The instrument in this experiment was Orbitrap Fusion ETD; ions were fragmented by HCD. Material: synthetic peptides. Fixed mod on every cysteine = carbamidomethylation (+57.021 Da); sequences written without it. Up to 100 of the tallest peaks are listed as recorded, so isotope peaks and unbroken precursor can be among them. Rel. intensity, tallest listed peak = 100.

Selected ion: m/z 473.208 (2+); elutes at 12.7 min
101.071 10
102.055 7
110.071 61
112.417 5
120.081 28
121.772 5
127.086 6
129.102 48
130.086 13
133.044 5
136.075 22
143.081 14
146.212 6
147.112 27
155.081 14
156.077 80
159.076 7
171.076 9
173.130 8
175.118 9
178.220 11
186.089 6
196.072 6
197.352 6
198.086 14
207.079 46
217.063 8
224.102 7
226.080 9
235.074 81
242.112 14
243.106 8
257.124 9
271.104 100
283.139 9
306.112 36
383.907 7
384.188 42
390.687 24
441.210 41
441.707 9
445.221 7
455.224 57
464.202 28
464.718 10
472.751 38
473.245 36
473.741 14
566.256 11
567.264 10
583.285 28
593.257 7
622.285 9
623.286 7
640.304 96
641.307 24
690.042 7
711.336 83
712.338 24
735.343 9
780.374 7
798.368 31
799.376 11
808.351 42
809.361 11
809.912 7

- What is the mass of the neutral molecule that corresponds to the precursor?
  From (m/z − 1.00728) × 2 we get 944.401 Da.

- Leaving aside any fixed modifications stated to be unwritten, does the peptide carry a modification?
  Yes, it has oxidation on M1.

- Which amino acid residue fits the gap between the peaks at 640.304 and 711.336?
  Between the peaks lies a gap of 71.032, matching alanine (A), for which the residue mass is 71.037.

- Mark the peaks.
  156.077: y1 +H; 271.104: y2 +D; 384.188: y3 +L; 455.224: y4 +A; 583.285: y5 +Q; 640.304: y6 +G; 711.336: y7 +A; 798.368: y8 +S; 235.074: b2 +M(+15.99)S; 306.112: b3 +A; 566.256: y5-NH3; 283.139: y5-H2O++; 390.687: y8-H2O++; 171.076: b2-CH4SO; 217.063: b2-H2O; 242.112: b3-CH4SO; 207.079: a2; 441.210: precursor-CH4SO++; 464.202: precursor-H2O++; 159.076: int SA; 186.089: int GQ; 257.124: int AGQ; 101.071: imm Q; 110.071: imm H; 441.707: precursor-CH4SO++ isotope; 641.307: y6 isotope; 712.338: y7 isotope; 799.376: y8 isotope

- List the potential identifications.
  1. M(+15.99)SAGQALDH 0.99

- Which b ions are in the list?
  b2 and b3.